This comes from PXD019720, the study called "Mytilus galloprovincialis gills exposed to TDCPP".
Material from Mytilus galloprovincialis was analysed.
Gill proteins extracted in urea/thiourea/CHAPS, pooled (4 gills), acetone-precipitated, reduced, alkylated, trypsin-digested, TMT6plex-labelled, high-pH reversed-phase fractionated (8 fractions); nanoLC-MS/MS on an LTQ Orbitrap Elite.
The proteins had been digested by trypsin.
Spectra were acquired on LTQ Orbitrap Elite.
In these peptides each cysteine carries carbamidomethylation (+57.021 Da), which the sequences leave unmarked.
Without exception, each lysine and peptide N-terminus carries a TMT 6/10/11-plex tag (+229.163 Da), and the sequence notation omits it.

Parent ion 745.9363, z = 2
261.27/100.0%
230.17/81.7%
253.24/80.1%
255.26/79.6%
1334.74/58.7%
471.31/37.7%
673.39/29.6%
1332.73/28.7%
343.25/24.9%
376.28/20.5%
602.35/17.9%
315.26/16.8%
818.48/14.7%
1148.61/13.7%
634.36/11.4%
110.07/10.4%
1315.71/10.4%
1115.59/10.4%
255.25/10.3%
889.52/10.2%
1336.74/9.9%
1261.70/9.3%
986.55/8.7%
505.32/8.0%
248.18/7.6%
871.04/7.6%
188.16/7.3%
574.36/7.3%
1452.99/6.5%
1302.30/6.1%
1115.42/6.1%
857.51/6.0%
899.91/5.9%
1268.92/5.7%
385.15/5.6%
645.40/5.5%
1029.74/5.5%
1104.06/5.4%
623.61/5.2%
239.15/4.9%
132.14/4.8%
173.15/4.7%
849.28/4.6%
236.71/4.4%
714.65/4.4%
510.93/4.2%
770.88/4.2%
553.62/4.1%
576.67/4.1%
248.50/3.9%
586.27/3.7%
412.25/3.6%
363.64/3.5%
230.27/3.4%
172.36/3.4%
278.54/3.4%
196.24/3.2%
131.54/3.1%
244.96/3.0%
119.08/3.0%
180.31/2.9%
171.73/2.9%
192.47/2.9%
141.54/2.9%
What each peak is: 376.28 is y(1), 505.32 is y(2), 634.36 is y(3), 818.48 is y(5), 889.52 is y(6), 1148.61 is y(8), 343.25 is b(1), 471.31 is b(2), 602.35 is b(3), 673.39 is b(4), 857.51 is b(6), 986.55 is b(7), 1115.59 is b(8), 315.26 is a(1), 574.36 is a(3), 645.40 is a(4), 230.17 is intact tag
Rank 1: LQMAALEEK - very high
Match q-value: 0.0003
Stretches of unproven order: A5-L6